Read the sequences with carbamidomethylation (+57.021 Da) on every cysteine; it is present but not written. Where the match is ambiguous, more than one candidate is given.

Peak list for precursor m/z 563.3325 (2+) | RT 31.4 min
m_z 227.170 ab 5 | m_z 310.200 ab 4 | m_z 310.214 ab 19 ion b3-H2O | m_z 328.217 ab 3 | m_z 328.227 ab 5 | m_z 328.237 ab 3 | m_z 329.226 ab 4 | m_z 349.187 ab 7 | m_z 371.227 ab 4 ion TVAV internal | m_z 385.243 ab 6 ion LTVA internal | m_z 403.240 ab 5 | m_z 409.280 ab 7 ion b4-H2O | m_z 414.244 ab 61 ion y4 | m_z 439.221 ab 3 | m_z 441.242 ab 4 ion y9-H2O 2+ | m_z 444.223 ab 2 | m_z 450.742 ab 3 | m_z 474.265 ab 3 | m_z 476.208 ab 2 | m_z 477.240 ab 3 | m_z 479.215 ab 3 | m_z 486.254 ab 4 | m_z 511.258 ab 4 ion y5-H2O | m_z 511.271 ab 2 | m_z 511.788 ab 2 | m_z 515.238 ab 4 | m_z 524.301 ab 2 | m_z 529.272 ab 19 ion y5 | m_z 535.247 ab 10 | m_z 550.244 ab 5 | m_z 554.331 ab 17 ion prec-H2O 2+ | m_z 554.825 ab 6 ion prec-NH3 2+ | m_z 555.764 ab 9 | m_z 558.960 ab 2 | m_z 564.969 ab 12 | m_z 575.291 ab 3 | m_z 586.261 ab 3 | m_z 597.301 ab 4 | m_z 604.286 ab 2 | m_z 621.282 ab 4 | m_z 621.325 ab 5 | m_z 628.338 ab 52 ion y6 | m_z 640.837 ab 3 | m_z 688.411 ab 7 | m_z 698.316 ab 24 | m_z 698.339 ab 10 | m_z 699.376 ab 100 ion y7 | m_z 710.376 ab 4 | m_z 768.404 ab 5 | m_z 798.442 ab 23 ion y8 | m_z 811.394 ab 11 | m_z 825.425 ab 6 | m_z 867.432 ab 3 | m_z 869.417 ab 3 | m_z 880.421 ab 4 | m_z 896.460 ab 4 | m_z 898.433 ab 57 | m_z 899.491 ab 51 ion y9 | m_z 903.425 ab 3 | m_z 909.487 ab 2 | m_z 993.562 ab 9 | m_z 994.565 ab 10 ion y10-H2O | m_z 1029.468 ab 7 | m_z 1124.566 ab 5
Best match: ILTVAVDPAAR
ID confidence: 99%
Chemical formula: C50H88N14O15; Calculated mass: 1124.6554 Da; Mass error: -4.4 ppm; Cleavages seen: 6 of 10; Organism: Caulobacter vibrioides; Precursor neutral mass: 1124.650 Da; Specificity: one end was not made by the enzyme; Order taken from the database: P8-R11

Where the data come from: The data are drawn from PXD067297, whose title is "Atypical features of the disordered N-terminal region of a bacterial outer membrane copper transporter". The sample originates from Caulobacter vibrioides NA1000. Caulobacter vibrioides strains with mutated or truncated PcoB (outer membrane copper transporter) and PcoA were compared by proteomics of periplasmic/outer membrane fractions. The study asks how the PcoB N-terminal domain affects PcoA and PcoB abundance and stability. Conditions of this sample: strain: NA1000; medium: PYE. Cleaved with trypsin. MS instrument: timsTOF Pro.